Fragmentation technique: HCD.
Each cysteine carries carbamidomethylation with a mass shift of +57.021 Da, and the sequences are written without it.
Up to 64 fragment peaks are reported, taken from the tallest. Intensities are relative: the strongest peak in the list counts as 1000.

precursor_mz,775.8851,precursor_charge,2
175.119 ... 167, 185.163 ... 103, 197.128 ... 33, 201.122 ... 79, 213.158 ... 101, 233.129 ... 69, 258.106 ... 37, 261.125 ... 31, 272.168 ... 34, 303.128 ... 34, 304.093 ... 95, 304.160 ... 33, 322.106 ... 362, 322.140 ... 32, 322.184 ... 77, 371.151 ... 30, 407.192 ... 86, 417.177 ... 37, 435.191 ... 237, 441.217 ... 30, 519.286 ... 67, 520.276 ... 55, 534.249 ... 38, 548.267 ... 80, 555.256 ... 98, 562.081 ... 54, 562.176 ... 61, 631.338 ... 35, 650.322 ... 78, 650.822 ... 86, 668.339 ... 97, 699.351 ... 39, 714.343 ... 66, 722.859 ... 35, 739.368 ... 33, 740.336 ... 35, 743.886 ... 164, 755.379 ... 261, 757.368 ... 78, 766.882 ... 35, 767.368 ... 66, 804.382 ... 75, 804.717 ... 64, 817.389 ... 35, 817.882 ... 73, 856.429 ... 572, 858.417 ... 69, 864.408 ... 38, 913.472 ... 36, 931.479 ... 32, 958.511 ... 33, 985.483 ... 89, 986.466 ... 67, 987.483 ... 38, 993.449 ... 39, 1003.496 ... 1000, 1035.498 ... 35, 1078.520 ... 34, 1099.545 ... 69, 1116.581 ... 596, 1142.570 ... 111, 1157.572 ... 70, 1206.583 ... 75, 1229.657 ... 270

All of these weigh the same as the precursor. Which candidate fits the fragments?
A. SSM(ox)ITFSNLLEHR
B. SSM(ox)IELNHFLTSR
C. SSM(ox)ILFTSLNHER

The answer is C. Per candidate, the matched b and y ions number 6 for A, 5 for B and 13 for C.

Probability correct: 99%
Peak assignments: y1 at 175.119; internal SL at 201.122; internal M(ox)I-CO at 233.129; b3-CH4SO at 258.106; internal M(ox)I at 261.125; b3-H2O at 304.093; y2 at 304.160; b3 at 322.106; a4 at 407.192; b4-H2O at 417.177; b4 at 435.191; y3 at 441.217; a5 at 520.276; b5 at 548.267; y4 at 555.256; y5 at 668.339; p-CH4SO++ at 743.886; y6 at 755.379; p-H2O++ at 766.882; p-NH3++ at 767.368; y7 at 856.429; y8-H2O at 985.483; y8-NH3 at 986.466; y8 at 1003.496; y9-NH3 at 1099.545; y9 at 1116.581; y10 at 1229.657